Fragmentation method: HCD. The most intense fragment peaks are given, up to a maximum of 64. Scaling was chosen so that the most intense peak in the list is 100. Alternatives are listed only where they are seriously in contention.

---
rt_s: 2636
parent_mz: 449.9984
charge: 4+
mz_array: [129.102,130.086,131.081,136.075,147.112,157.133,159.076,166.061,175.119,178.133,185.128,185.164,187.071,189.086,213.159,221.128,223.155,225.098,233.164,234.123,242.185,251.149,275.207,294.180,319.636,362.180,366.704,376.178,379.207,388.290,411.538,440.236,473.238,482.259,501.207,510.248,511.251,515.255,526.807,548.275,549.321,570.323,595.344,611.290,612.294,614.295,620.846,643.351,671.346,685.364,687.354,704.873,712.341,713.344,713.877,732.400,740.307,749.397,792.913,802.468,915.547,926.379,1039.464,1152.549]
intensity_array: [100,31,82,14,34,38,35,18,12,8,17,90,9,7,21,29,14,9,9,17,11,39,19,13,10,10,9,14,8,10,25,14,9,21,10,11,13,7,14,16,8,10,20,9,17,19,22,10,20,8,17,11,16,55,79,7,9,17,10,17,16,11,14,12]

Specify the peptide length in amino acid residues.
The peptide is 17 residues long.

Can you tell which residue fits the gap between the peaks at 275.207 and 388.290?
The gap amounts to 113.083; the matching residue is leucine or isoleucine (L/I) at residue mass 113.084.

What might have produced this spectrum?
{"VISAGETSHLDGEILKK": "99%"}

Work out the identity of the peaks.
y1-18 (129.102) | y1-17 (130.086) | y1 (147.112) | a2 (185.164) | b2 (213.159) | y2 (275.207) | y3 (388.290) | y9^2+ (526.807) | y10^2+ (570.323) | y11^2+ (620.846) | y12^2+ (685.364) | y13-18^2+ (704.873) | y13^2+ (713.877) | y14^2+ (749.397) | y15^2+ (792.913) | y7 (802.468) | y8 (915.547)

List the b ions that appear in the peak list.
b2.